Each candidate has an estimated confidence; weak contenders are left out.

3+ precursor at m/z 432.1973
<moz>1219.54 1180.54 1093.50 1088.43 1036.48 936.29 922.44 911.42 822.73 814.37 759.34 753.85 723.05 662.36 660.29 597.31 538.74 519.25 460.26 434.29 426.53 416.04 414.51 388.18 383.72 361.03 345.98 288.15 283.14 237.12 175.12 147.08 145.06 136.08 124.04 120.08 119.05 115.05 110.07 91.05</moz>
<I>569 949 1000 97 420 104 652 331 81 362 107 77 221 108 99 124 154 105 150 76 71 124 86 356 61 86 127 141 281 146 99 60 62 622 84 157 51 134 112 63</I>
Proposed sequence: GGSGNFAEDRER, 0.99
Molecular formula: C51H79N19O21
Precursor mass error: +0.2 ppm
Explained intensity: 56%
Neutral mass: 1293.570 Da
Stretches of unproven order: A7-E8, R10-E11
Ions assigned: y1+ 175.12; y3+ 460.26; y4++ 288.15; y6++ 388.18; y7+ 922.44; y8+ 1036.48; y9+ 1093.50; y10+ 1180.54; b2+ 115.05; y9-NH3++ 538.74; y11-H2O+ 1219.54; p-NH3+++ 426.53; int GS 145.06; immonium F 120.08

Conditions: The sample was prepared from Salmonella enterica subsp. enterica serovar Typhimurium str. 14028S. Recorded for this sample: strain: 14028s (NCTC 12023); genotype: wild type; material: whole cell lysate; treatment: growth temperature 20 °C; medium: LB medium. Protease: trypsin. Measurements were performed with Q Exactive as the instrument.